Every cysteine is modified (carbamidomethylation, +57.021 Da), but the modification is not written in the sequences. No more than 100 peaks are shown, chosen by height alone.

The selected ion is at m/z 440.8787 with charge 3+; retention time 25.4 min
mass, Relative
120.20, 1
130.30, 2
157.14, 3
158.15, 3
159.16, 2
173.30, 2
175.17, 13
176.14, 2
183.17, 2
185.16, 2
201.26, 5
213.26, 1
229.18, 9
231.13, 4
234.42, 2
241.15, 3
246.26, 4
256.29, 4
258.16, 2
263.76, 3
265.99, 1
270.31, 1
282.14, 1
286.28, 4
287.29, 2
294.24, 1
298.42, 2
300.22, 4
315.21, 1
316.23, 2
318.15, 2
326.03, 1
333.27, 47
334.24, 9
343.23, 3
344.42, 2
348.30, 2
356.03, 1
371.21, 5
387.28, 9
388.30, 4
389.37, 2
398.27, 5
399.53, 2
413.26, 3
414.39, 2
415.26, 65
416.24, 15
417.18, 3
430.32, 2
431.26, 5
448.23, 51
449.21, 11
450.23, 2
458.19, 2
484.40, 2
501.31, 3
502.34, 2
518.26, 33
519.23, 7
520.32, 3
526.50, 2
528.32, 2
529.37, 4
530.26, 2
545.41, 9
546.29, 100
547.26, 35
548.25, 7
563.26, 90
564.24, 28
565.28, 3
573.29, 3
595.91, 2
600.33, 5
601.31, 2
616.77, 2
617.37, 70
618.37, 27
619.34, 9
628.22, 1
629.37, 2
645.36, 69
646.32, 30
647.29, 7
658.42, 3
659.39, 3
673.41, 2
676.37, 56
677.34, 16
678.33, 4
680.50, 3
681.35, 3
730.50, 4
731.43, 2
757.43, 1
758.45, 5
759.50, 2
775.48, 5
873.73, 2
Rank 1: REEMVLDDSAR
ID confidence: 0.99
Lower-ranked matches: n/a
PTMs: none
Elemental formula: C52H89N17O21S
Monoisotopic mass: 1319.6140 Da
Share of listed intensity explained: 70%
Cleavages seen: 9 of 10
Measured neutral mass: 1319.614 Da
Peak annotations:
  175.17 y1 +R
  246.26 y2 +A
  333.27 y3 +S
  448.23 y4 +D
  563.26 y5 +D
  676.37 y6 +L
  775.48 y7 +V
  518.26 y9^2 +EM
  286.28 b2 +RE
  415.26 b3 +E
  546.29 b4 +M
  645.36 b5 +V
  758.45 b6 +L
  157.14 y1-18
  229.18 y2-17
  316.23 y3-17
  431.26 y4-17
  387.28 a3
  416.24 b3 13C
  449.21 y4 13C
  547.26 b4 13C
  564.24 y5 13C
  646.32 b5 13C
  677.34 y6 13C
  759.50 b6 13C

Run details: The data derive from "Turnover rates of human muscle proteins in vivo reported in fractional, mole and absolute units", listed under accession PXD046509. Organism(s): Homo sapiens. Experimental condition: material: vastus lateralis muscle; clinical group: healthy, physically active; treatment: daily deuterium oxide (D2O) intake; time: day 8 of D2O intake. Digested with trypsin. Run on Q Exactive HF, fragmented with HCD. MS2 resolution: low (0.5 m/z tolerance).